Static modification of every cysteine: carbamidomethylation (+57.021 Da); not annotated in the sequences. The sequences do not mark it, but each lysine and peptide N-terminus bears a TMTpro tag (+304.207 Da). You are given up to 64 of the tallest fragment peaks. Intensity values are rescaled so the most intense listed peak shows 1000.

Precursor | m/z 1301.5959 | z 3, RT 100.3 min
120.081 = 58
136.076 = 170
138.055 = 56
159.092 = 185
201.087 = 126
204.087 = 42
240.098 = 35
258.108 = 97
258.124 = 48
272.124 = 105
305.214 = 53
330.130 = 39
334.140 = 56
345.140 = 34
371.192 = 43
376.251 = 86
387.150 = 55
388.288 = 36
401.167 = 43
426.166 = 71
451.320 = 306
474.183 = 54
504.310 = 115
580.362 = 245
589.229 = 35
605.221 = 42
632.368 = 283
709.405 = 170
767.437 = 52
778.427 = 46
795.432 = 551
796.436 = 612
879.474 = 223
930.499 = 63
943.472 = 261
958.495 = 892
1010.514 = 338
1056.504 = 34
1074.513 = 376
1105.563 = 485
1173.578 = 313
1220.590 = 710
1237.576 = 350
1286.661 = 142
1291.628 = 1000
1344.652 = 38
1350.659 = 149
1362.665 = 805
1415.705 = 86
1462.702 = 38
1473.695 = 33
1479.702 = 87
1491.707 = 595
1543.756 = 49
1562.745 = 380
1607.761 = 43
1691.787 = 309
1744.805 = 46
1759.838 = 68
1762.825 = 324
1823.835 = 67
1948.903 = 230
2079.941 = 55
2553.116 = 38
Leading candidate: AQQYYFDAAEAEAWMSEQELYMM(ox)SEEK
Confidence: very high
Formula: C160[13C]14H254N34[15N]4O57S3
Monoisotopic mass: 3901.7658 Da
Precursor error: +0.0 ppm
Matched intensity: 98%
Backbone bonds with an ion: 25 of 26
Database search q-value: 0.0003
Protein: Spectrin beta chain (Sptbn1, A6JQC5)
Protein positions: 1594-1620
Residues whose order the peaks leave open: S16-E17
Ions assigned:
* 120.081 = imm(F)
* 136.076 = imm(Y)
* 159.092 = imm(W)
* 201.087 = int AE
* 240.098 = int EQ-H2O
* 258.108 = int EQ
* 258.124 = int AW
* 272.124 = int AAE
* 305.214 = cleaved tag
* 330.130 = int EAE
* 334.140 = int FDA
* 345.140 = int SEQ
* 371.192 = int QEL
* 376.251 = b1
* 387.150 = int EQE
* 401.167 = int AEAE
* 426.166 = int YFD
* 451.320 = y1
* 474.183 = int SEQE
* 504.310 = b2
* 580.362 = y2
* 589.229 = int YYFD
* 632.368 = b3
* 709.405 = y3
* 767.437 = a4
* 778.427 = y4-H2O
* 795.432 = b4
* 796.436 = y4
* 879.474 = y5-CH4SO
* 930.499 = a5
* 943.472 = y5
* 958.495 = b5
* 1010.514 = y6-CH4SO
* 1056.504 = y6-H2O
* 1074.513 = y6
* 1105.563 = b6
* 1173.578 = y7-CH4SO
* 1220.590 = b7
* 1237.576 = y7
* 1286.661 = y8-CH4SO
* 1291.628 = b8
* 1344.652 = b9-H2O
* 1350.659 = y8
* 1362.665 = b9
* 1415.705 = y9-CH4SO
* 1473.695 = b10-H2O
* 1479.702 = y9
* 1491.707 = b10
* 1543.756 = y10-CH4SO
* 1562.745 = b11
* 1607.761 = y10
* 1691.787 = b12
* 1744.805 = b13-H2O
* 1759.838 = y12-CH4SO
* 1762.825 = b13
* 1823.835 = y12
* 1948.903 = b14
* 2079.941 = b15
* 2553.116 = b19

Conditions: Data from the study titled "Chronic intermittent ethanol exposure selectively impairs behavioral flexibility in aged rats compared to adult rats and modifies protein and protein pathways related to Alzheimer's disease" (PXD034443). Source organism: Rattus norvegicus. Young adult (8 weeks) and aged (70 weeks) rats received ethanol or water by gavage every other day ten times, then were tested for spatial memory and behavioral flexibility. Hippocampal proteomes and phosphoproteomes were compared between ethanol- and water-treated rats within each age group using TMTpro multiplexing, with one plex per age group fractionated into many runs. Experimental condition: material: hippocampus; time: aged (70 weeks old at start); tmt mix: ethanol gavage and water gavage rats; fraction: 15. Protease: trypsin. The peptides were measured on Q Exactive HF.